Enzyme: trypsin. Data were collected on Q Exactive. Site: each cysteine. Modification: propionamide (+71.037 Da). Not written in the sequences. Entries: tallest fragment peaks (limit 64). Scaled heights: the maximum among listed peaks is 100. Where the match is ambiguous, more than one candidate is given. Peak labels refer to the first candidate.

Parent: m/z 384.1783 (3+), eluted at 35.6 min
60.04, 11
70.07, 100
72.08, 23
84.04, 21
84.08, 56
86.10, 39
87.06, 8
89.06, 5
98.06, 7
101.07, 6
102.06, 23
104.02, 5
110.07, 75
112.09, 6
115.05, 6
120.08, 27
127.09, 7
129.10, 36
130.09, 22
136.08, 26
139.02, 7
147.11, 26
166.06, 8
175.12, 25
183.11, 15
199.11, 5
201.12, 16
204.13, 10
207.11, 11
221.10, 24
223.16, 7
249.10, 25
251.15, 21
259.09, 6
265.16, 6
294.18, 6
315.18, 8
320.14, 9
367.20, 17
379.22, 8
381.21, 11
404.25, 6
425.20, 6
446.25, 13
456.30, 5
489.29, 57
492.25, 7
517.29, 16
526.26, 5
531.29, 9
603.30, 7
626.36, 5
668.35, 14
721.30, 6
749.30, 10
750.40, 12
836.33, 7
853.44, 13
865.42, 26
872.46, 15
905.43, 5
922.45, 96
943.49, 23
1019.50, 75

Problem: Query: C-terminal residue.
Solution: Lysine (K).

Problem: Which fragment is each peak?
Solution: y1 +K 147.11 | y2 +F 294.18 | y3 +S 381.21 | b2 +LH 251.15 | b3 +C 425.20 | y1-H2O 129.10 | y1-NH3 130.09 | y4-H2O 492.25 | a2 223.16 | imm. S 60.04 | imm. E-H2O 84.04 | imm. K-NH3 84.08 | imm. L/I 86.10 | imm. E 102.06 | imm. H 110.07 | imm. F 120.08

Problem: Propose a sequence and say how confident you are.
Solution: LHCESESFK
Certainty: 0.99

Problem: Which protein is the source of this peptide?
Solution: DNA-directed RNA polymerases I, II, and III subunit RPABC3 (POLR2H, P52434), residues 28 to 36.

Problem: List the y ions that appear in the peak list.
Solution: y1, y2 and y3.